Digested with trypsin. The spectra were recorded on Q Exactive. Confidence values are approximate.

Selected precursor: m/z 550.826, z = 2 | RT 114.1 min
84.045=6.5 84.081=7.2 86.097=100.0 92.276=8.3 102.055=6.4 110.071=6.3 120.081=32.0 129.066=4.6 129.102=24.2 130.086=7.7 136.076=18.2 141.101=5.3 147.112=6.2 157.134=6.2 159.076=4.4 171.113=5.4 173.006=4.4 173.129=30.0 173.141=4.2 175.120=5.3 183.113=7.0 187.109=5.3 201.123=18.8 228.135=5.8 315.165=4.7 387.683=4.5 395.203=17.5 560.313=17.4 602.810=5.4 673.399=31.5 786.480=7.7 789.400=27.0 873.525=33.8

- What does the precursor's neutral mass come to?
  First m/z − 1.00728, then × 2: 1099.637 Da.

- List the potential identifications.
  AGVSLLNTGIR
Assignment confidence: 99%

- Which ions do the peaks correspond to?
  y(1) = 175.120, y(5) = 560.313, y(6) = 673.399, y(7) = 786.480, y(8) = 873.525, b(2) = 129.066, b(3) = 228.135, b(4) = 315.165, int(TG) = 159.076, int(GI) = 171.113, int(SL-CO) = 173.129, int(SL-H2O) = 183.113, int(VS) = 187.109, int(SL) = 201.123, imm. L/I = 86.097

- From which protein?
  V-type proton ATPase proteolipid subunit (THAPSDRAFT_37834, B8LCT5, Thalassiosira pseudonana), residues 32 to 42.

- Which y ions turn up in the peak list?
  y1, y5, y6, y7 and y8.

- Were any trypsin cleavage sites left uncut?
  None.